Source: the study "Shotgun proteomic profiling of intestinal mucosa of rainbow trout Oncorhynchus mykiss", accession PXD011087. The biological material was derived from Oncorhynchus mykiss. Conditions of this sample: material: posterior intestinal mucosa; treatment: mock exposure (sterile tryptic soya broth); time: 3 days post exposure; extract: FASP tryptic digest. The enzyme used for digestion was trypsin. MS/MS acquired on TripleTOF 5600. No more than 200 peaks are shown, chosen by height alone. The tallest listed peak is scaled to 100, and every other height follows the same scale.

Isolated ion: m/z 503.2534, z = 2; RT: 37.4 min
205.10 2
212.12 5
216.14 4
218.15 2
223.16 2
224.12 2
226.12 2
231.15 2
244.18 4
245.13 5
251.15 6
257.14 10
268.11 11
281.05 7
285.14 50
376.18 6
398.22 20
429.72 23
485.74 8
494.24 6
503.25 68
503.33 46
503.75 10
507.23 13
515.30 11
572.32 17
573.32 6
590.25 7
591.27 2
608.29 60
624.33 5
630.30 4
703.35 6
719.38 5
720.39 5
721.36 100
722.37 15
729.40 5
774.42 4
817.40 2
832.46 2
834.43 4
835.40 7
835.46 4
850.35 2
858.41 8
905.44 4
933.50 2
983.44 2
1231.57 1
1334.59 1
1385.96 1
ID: FHLTMGGSR (90%)
Bonds covered: 5 of 8; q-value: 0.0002
Peak labels:
* 245.13 = y2-NH3
* 257.14 = a2
* 285.14 = b2
* 398.22 = b3
* 429.72 = y8^2+
* 494.24 = precursor-H2O^2+
* 503.25 = precursor^2+
* 503.75 = precursor^2+ iso1
* 507.23 = y5
* 591.27 = y6-NH3
* 608.29 = y6
* 630.30 = b5
* 703.35 = y7-H2O
* 721.36 = y7
* 858.41 = y8